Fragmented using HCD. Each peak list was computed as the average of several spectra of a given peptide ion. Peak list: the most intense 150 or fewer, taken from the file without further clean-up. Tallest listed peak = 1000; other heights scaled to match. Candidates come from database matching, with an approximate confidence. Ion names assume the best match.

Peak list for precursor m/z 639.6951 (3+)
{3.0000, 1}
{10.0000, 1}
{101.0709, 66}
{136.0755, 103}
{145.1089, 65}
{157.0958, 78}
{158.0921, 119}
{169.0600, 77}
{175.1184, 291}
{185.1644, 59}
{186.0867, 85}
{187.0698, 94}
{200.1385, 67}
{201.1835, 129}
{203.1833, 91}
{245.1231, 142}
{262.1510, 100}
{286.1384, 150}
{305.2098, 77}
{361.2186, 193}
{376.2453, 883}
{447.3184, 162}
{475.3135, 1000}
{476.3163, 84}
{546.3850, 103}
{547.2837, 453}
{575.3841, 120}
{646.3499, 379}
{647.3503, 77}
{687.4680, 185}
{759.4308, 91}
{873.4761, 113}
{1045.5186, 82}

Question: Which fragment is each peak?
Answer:
  175.1184 y1 +R
  262.1510 y2 +S
  361.2186 y3 +V
  547.2837 y5 +GE
  646.3499 y6 +V
  759.4308 y7 +L
  873.4761 y8 +N
  1045.5186 y10 +GD
  376.2453 b1 +(itraq8)-A
  475.3135 b2 +V
  687.4680 b4 +VI
  158.0921 y1-NH3
  245.1231 y2-NH3
  447.3184 a2
  546.3850 a3
  157.0958 internal VG
  169.0600 internal GE-H2O
  186.0867 internal GQ
  187.0698 internal GE
  286.1384 internal VGE
  101.0709 imm. Q
  305.2098 cleaved tag
  476.3163 b2 M+1
  647.3503 y6 M+1

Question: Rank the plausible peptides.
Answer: (itraq8)-AVVIGQGDNLVGEVSR (confidence 99%)

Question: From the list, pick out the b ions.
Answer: b1, b2 and b4.

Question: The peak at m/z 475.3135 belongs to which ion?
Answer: m/z 475.3135, ion b2, the first 2 residues (AV), charge 1+.

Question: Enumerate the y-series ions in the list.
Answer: y1, y2, y3, y5, y6, y7, y8 and y10.